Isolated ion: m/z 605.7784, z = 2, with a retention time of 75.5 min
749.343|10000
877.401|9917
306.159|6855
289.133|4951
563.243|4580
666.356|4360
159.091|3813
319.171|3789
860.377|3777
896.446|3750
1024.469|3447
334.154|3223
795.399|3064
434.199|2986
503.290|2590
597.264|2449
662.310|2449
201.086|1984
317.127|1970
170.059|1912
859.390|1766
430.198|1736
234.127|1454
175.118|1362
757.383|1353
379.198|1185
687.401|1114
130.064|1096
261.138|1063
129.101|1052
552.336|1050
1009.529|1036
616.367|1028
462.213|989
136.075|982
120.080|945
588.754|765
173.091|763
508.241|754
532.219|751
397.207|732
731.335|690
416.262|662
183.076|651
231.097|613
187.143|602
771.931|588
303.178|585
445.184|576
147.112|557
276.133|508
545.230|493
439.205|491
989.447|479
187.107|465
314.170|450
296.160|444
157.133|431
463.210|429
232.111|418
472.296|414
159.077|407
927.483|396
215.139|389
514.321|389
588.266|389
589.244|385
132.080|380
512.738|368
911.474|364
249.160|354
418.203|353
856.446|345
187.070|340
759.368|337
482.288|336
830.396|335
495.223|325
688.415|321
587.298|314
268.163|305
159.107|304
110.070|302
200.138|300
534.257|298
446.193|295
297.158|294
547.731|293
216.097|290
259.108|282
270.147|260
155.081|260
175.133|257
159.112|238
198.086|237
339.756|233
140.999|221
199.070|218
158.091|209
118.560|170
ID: WFQSVEDGSR
Conf.: 99%
Theoretical neutral mass: 1209.5415 Da | Precursor mass error: +0.7 ppm | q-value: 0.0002 | Taxon: Enterocloster citroniae | Observed mass: 1209.542 Da
Fragment assignments:
m/z 120.080: Imm-F
m/z 158.091: y1-NH3
m/z 159.091: Imm-W
m/z 159.112: int(SV-CO)
m/z 175.118: y1
m/z 187.107: int(SV)
m/z 198.086: int(QS-H2O)
m/z 216.097: int(QS)
m/z 276.133: int(FQ)
m/z 306.159: a2
m/z 319.171: y3
m/z 334.154: b2
m/z 430.198: y8-H2O++
m/z 434.199: y4
m/z 439.205: y8++
m/z 445.184: b3-NH3
m/z 462.213: b3
m/z 512.738: y9++
m/z 532.219: b4-NH3
m/z 545.230: y5-H2O
m/z 563.243: y5
m/z 597.264: p-NH3++
m/z 662.310: y6
m/z 731.335: y7-H2O
m/z 749.343: y7
m/z 859.390: y8-H2O
m/z 860.377: y8-NH3
m/z 877.401: y8
m/z 1024.469: y9

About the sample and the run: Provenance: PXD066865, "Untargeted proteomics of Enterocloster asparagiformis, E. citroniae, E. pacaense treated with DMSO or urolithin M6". Sample conditions: material: cell lysate; treatment: vehicle (DMSO); time: 4 h. Digestion was done with trypsin. Acquisition instrument: Orbitrap Fusion.